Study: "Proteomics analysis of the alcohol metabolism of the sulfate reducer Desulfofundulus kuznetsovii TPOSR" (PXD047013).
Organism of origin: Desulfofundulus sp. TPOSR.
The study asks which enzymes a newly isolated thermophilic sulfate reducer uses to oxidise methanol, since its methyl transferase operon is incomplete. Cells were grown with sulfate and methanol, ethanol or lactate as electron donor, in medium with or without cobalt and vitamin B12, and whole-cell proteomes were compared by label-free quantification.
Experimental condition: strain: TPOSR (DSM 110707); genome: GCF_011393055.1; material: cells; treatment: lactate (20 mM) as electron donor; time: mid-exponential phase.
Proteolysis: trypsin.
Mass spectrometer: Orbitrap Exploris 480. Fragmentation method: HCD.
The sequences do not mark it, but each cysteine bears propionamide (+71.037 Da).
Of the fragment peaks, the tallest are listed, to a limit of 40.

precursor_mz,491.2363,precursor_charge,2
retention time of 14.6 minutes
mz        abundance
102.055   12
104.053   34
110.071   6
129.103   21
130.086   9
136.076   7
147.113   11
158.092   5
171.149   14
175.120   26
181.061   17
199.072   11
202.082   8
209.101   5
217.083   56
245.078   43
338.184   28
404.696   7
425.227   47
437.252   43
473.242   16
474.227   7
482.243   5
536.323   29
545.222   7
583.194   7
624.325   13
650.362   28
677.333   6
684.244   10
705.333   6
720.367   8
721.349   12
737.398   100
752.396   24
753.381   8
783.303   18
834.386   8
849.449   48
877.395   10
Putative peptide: DESNVVYR
ID confidence: 0.99
PTMs: none; Matched intensity: 51%; Backbone bonds with an ion: 6 of 7; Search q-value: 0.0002; Residues the ladder does not order: D1-E2
Marked peaks: 102.06 immonium E; 136.08 immonium Y; 158.09 y1-NH3+; 175.12 y1+; 202.08 int SN; 217.08 a2+; 245.08 b2+; 338.18 y2+; 437.25 y3+; 536.32 y4+; 545.22 b5+; 650.36 y5+; 720.37 y6-NH3+; 737.40 y6+